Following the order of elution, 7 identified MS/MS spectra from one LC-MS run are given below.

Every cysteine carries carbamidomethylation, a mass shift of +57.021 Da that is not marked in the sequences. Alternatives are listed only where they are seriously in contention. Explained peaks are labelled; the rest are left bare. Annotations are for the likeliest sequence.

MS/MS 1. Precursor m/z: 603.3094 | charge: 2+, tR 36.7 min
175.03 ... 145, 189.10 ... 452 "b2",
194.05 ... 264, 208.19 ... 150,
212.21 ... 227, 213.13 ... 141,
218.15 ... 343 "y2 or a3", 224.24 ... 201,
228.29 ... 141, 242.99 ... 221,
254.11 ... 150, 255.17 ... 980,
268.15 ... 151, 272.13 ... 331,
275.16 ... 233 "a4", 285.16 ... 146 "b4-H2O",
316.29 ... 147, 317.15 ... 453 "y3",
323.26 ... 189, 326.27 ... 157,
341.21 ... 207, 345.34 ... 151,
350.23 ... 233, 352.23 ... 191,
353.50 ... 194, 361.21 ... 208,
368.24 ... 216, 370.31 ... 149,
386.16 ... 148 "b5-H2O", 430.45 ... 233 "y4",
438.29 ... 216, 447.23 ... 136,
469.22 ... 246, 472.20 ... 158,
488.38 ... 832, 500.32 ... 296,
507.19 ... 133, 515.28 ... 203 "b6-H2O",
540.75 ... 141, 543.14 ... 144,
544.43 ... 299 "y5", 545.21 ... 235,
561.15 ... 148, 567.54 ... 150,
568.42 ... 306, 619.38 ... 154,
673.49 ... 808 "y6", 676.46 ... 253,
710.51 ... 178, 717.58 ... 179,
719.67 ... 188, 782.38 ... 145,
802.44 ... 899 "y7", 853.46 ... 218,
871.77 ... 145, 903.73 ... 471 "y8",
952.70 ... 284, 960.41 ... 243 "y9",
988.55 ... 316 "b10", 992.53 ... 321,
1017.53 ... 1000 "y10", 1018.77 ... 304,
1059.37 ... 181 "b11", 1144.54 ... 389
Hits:
1. TSGGTEENIVAK: 99%

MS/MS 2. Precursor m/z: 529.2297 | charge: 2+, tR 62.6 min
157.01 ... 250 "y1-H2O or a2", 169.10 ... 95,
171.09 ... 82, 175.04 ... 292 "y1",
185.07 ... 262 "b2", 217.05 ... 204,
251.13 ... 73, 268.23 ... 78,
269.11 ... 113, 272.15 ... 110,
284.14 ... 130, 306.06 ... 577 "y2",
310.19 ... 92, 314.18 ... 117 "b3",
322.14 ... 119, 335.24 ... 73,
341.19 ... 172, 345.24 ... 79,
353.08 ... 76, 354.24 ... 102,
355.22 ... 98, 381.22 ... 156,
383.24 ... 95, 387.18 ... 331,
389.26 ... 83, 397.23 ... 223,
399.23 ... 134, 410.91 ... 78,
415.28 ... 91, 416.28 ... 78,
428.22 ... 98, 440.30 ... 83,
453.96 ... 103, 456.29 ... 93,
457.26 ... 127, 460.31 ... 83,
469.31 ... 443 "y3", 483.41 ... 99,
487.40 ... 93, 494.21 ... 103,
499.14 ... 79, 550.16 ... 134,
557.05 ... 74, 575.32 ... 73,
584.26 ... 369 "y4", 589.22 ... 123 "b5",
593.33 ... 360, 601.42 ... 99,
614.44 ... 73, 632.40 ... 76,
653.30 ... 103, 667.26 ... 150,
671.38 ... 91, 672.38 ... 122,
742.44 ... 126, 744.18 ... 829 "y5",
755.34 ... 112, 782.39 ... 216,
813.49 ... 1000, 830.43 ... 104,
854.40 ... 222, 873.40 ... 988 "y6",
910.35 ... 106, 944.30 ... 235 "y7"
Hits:
1. LAECDYMR: 99%

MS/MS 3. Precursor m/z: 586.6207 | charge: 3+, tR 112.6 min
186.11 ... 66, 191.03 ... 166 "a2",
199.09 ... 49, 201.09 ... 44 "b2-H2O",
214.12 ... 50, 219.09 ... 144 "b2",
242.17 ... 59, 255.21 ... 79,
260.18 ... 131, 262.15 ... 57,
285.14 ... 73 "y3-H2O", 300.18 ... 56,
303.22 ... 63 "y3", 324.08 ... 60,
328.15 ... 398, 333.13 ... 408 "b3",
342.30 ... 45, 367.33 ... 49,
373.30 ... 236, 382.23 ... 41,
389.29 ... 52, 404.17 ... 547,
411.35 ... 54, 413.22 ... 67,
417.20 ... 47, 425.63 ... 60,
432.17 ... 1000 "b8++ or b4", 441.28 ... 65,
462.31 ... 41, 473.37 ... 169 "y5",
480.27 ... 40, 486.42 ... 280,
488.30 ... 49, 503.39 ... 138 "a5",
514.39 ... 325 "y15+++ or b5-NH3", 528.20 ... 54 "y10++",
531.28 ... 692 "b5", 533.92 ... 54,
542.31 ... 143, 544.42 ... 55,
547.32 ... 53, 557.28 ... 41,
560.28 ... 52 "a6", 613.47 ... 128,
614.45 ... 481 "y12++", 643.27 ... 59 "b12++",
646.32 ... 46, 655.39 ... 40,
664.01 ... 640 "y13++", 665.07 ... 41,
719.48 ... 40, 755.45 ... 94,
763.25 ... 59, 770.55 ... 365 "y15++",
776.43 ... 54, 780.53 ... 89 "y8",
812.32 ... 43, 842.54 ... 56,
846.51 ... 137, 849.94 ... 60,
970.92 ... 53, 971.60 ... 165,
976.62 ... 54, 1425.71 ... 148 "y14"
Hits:
1. AFNVVGDCDGHIGIGAR: 99%

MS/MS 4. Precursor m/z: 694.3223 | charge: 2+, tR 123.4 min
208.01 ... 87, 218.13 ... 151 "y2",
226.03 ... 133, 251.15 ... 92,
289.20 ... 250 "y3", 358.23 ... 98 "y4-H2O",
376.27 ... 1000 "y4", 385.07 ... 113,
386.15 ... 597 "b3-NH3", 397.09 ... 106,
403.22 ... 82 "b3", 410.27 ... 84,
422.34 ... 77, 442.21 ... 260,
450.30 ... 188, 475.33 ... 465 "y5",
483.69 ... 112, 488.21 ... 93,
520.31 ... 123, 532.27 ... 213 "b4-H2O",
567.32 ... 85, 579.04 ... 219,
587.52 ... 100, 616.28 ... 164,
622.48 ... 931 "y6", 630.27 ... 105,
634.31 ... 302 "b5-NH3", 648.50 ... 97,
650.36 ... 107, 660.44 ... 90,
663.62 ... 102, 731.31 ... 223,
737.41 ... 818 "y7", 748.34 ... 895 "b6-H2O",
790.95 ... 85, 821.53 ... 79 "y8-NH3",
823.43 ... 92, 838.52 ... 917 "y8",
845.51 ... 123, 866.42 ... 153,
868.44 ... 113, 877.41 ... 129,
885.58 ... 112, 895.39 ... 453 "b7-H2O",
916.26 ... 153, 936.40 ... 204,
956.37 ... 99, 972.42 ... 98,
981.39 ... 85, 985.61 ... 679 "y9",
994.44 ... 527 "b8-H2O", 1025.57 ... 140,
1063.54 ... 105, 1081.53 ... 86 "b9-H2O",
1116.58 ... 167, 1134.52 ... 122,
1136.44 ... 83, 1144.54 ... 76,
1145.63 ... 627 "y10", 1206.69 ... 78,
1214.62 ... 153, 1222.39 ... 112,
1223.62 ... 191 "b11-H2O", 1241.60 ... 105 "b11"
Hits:
1. QNCFTDFVSAAK: 99%

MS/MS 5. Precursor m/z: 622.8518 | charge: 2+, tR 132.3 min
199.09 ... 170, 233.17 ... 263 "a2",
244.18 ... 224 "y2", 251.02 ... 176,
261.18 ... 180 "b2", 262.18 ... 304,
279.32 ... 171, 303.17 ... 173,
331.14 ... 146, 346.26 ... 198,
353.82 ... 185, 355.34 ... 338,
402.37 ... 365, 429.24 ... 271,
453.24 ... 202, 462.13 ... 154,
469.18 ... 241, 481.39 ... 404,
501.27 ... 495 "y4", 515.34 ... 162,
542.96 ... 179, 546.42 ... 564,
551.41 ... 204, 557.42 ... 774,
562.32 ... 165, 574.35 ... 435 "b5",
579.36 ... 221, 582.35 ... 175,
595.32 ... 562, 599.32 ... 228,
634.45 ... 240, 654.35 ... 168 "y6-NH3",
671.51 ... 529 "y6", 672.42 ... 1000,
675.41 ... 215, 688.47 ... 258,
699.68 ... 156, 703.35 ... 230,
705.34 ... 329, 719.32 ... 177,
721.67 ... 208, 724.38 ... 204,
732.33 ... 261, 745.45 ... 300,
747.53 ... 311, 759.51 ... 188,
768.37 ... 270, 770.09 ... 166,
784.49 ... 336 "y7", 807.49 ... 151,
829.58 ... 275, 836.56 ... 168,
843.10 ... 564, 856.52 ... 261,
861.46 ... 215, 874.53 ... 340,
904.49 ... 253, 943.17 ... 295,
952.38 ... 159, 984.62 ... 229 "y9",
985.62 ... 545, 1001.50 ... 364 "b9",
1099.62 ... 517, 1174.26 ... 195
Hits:
1. LFEALGIEQPK: 98%

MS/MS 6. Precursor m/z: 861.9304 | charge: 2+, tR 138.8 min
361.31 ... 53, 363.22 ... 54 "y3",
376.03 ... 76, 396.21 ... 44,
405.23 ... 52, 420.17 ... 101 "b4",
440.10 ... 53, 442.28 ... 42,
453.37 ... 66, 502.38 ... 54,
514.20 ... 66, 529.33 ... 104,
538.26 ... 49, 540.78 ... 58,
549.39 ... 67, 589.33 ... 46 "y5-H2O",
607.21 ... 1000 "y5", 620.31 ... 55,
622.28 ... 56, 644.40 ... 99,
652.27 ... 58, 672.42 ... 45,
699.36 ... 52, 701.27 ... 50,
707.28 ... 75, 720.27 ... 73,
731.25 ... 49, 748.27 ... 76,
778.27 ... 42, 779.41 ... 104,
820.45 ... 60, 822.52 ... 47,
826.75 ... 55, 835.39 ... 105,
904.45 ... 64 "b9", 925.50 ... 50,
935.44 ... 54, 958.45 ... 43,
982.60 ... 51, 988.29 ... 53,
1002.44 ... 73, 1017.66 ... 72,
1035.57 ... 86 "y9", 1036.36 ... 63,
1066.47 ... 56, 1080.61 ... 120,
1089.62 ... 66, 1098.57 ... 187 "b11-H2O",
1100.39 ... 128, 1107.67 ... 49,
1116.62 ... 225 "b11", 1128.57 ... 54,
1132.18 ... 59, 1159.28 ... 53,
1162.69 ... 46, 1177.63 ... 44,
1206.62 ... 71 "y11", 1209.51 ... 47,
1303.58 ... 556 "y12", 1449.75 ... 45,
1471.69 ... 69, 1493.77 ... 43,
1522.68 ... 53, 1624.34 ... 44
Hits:
1. GSQFPGNTDLVPFSEK: 90%

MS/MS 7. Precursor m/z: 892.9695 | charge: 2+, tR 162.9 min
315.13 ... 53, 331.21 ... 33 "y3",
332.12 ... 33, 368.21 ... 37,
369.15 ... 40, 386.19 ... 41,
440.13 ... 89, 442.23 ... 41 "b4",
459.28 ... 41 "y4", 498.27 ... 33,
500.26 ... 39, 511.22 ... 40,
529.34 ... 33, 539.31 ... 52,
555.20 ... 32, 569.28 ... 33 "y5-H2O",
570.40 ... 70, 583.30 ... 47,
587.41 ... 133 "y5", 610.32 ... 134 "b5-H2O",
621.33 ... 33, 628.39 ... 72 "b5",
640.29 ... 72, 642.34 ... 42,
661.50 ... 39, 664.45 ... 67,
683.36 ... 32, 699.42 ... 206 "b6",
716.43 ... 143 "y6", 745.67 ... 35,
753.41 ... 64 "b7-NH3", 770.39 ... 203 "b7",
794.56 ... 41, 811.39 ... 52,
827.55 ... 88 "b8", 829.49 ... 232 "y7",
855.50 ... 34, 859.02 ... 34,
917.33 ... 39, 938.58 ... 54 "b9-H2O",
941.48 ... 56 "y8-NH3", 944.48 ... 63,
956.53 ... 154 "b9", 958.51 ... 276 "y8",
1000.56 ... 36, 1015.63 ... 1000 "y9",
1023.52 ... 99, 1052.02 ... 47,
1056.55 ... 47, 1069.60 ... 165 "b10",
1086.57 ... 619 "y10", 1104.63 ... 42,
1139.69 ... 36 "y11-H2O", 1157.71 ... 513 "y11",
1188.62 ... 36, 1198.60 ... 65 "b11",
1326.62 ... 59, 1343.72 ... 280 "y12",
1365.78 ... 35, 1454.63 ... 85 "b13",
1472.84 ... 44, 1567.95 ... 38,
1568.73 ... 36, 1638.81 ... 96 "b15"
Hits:
1. AELQWAAGELEQQLAK: 99%

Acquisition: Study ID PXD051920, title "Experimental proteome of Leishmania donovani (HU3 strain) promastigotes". The sample under study is from Leishmania donovani. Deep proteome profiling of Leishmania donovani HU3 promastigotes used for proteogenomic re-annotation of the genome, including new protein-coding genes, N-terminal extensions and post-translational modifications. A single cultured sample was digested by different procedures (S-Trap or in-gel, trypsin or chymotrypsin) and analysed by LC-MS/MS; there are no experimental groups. Mid-log promastigotes lysed in SDS/urea buffer; S-Trap trypsin digestion or short-run SDS-PAGE in-gel digestion with trypsin or chymotrypsin; C18 desalting; nanoLC (180 min gradient, C18) on LTQ-Orbitrap Velos Pro, top-20 DDA with dynamic exclusion. Sample conditions: strain: HU3; material: promastigote cells; time: mid-logarithmic growth phase; medium: RPMI with 10% fetal bovine serum and hemin. The proteins underwent trypsin digestion. These spectra were measured on LTQ Orbitrap Velos. Fragments were measured at unit resolution, so match them within 0.5 m/z.